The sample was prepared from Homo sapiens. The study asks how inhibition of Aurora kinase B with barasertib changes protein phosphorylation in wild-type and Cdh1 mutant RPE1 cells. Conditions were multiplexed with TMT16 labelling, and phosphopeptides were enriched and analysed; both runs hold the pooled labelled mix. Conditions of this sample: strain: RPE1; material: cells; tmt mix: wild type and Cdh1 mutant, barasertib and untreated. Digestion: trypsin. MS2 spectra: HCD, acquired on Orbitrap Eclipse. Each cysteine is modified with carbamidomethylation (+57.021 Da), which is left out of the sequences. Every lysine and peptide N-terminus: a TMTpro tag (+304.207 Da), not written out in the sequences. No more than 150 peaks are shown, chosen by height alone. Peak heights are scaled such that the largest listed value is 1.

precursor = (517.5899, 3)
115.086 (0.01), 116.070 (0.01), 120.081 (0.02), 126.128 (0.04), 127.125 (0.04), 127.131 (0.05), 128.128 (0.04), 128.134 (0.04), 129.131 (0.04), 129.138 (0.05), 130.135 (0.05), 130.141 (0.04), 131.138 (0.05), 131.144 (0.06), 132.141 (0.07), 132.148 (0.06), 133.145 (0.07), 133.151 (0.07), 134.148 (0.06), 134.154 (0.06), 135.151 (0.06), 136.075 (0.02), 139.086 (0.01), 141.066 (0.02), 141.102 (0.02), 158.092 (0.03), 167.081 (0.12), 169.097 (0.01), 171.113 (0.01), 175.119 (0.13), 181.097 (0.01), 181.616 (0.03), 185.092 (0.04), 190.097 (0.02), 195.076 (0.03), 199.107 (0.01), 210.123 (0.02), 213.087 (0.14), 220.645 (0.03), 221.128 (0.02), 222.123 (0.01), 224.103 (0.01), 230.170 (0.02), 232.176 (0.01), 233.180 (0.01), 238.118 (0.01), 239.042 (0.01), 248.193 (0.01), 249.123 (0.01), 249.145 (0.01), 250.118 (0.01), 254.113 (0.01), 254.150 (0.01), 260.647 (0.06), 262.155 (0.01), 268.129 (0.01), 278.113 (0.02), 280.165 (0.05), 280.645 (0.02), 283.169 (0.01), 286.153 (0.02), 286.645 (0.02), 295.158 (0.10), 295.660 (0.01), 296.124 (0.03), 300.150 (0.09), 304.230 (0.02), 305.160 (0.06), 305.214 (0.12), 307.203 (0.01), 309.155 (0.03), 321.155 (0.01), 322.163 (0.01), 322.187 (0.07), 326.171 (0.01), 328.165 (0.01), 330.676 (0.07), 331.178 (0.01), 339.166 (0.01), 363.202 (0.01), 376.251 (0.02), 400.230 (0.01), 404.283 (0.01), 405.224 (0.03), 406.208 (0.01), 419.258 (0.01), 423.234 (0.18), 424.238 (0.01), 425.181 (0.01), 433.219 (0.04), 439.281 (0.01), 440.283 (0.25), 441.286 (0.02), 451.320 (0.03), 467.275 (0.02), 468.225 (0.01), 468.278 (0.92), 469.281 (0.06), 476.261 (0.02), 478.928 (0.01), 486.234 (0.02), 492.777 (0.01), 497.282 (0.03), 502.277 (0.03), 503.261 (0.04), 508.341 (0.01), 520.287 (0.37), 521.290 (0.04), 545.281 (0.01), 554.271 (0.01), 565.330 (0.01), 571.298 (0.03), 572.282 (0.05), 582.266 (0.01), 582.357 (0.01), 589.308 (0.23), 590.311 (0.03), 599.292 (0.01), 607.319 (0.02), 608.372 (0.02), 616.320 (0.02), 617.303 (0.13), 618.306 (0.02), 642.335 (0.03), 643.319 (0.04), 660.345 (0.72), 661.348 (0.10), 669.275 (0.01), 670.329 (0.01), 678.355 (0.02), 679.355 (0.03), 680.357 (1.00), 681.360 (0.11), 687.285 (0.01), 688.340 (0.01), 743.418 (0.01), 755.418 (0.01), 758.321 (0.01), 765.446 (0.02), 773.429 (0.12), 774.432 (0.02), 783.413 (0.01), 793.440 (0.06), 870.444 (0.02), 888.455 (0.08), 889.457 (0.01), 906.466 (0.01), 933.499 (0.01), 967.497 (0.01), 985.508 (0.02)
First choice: YPDIAS(ph)PTFR - secure
Modified residues: phosphorylation on S6
Formula: C62[13C]7H105N14[15N]2O22P
Monoisotopic mass: 1549.7503 Da
Bond coverage: 9 of 9
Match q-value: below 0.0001
Protein: Neuron navigator 3 (NAV3, Q8IVL0)
Residues: 1240-1249
Residues the ladder does not order: none
Peaks accounted for: 120.081 (imm(F)), 126.128 (reporter), 127.125 (reporter), 127.131 (reporter), 128.128 (reporter), 128.134 (reporter), 129.131 (reporter), 129.138 (reporter), 130.135 (reporter), 130.141 (reporter), 131.138 (reporter), 131.144 (reporter), 132.141 (reporter), 132.148 (reporter), 133.145 (reporter), 133.151 (reporter), 134.148 (reporter), 134.154 (reporter), 135.151 (reporter), 136.075 (imm(Y)), 158.092 (y1-NH3), 171.113 (int(PT-CO)), 175.119 (y1), 181.097 (int(PT-H2O)), 185.092 (int(PD-CO)), 199.107 (int(PT)), 213.087 (int(PD)), 221.128 (int(TF-CO)), 239.042 (int(AS(ph))), 249.123 (int(TF)), 260.647 (y4^2+), 295.158 (y5-H3PO4^2+), 295.660 (y5-H3PO4^2+ isotope), 305.160 (y2-NH3), 305.214 (intact tag), 322.187 (y2), 326.171 (int(PDI)), 330.676 (y6-H3PO4^2+), 331.178 (y6-H3PO4^2+ isotope), 405.224 (y3-H2O), 406.208 (y3-NH3), 423.234 (y3), 424.238 (y3 isotope), 440.283 (a1), 441.286 (a1 isotope), 468.278 (b1), 469.281 (b1 isotope), 502.277 (y4-H2O), 503.261 (y4-NH3), 520.287 (y4), 521.290 (y4 isotope), 565.330 (b2), 589.308 (y5-H3PO4), 590.311 (y5-H3PO4 isotope), 660.345 (y6-H3PO4), 661.348 (y6-H3PO4 isotope), 669.275 (y5-H2O), 680.357 (b3), 681.360 (b3 isotope), 687.285 (y5), 758.321 (y6), 765.446 (a4), 773.429 (y7-H3PO4), 774.432 (y7-H3PO4 isotope), 793.440 (b4), 888.455 (y8-H3PO4), 889.457 (y8-H3PO4 isotope), 933.499 (b6-H3PO4), 985.508 (y9-H3PO4)